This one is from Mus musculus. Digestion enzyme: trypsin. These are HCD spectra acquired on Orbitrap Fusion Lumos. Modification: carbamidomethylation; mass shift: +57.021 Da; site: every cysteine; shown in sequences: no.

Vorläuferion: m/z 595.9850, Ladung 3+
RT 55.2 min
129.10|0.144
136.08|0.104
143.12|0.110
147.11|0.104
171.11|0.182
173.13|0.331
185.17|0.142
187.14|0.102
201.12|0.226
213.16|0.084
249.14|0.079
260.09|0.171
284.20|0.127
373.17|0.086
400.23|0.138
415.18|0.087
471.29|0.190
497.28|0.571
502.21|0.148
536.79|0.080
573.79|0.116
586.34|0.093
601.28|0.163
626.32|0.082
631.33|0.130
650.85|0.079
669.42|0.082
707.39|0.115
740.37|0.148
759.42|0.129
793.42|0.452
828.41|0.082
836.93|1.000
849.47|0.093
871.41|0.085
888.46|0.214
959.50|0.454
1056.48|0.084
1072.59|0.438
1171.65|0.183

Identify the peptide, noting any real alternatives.
ISGDLEVLAEKCPNLK
Estimated confidence: almost certain, 99%

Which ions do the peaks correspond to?
129.10 [y1-H2O+], 147.11 [y1+], 173.13 [a2+], 185.17 [internal-VL-CO], 201.12 [b2+], 213.16 [internal-VL], 260.09 [internal-SGD], 284.20 [internal-VLA], 373.17 [b4+], 415.18 [internal-GDLE], 471.29 [y4+], 536.79 [y9++], 631.33 [y5+], 650.85 [y11++], 707.39 [y12++], 759.42 [y6+], 793.42 [y14++], 836.93 [y15++], 888.46 [y7+], 959.50 [y8+], 1072.59 [y9+], 1171.65 [y10+]